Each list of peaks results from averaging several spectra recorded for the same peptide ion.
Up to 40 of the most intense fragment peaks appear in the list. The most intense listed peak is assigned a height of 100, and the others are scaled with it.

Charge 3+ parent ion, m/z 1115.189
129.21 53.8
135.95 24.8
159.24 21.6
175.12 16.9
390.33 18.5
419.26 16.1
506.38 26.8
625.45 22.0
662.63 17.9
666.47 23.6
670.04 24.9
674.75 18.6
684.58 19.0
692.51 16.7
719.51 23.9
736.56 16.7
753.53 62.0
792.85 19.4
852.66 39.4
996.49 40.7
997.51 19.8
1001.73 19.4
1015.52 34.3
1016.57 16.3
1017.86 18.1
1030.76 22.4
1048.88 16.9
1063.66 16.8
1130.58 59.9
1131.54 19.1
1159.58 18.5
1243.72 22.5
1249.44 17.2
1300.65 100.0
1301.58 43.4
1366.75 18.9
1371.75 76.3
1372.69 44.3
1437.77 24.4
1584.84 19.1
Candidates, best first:
1. VGIC(cam)GEHGGEPSSVAFFAK(ac)AGLDYVSC(cam)SPFR - almost certain
Chemical formula: C148H219N39O46S2 | Intensity explained: 71% | Bond coverage: 14 of 30
Peak annotations:
y1	175.12
y3	419.26
y4	506.38
y5	666.47
y7	852.66
y8	1015.52
y9	1130.58
y10	1243.72
y11	1300.65
y12	1371.75
b10	996.49
b14	1366.75
b15	1437.77
b15^2+	719.51
b16	1584.84
b16^2+	792.85
a2	129.21
y6 or b7	753.53
b10 iso1	997.51
y8 iso1	1016.57
y9 iso1	1131.54
y11 iso1	1301.58
y12 iso1	1372.69

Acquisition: Sample organism: Zea mays. Dissociation method: HCD. Expect fragment mass errors of up to 0.5 m/z.